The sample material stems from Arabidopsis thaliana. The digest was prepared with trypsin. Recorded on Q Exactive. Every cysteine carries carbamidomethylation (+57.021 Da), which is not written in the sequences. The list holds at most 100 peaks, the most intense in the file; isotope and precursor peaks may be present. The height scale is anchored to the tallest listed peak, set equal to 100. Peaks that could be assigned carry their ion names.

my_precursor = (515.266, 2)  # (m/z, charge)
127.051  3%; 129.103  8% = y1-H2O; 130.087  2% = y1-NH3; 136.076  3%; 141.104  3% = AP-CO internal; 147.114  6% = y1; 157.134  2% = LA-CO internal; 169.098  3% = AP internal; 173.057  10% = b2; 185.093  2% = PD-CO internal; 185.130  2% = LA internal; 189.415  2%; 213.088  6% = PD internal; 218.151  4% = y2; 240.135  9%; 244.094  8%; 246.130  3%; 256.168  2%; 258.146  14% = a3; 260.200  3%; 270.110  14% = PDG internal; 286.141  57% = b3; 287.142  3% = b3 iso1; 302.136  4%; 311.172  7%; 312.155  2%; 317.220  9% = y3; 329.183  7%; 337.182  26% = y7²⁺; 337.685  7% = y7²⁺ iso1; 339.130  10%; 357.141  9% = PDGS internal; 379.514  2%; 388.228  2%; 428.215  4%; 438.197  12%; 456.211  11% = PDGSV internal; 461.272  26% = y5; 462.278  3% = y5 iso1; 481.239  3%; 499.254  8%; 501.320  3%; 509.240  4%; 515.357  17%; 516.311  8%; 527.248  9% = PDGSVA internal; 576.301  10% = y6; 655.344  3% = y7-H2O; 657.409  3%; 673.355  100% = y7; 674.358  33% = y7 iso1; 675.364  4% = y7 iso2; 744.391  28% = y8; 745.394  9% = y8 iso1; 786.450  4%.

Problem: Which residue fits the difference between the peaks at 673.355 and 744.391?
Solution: Subtraction gives 71.036, which matches the residue mass of alanine (A) (71.037).

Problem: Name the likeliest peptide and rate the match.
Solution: GDLAPDGSVAK
Confidence: confident, 99%
Lower-ranked matches: nothing close

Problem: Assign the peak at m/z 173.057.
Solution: The peak at m/z 173.057 is assigned to b2, which represents the first 2 residues (GD), charge 1+.

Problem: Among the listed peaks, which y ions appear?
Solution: y1, y2, y3, y5, y6, y7 and y8.

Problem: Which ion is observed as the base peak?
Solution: That peak, m/z 673.355, is y7: the last 7 residues (PDGSVAK), charge 1+.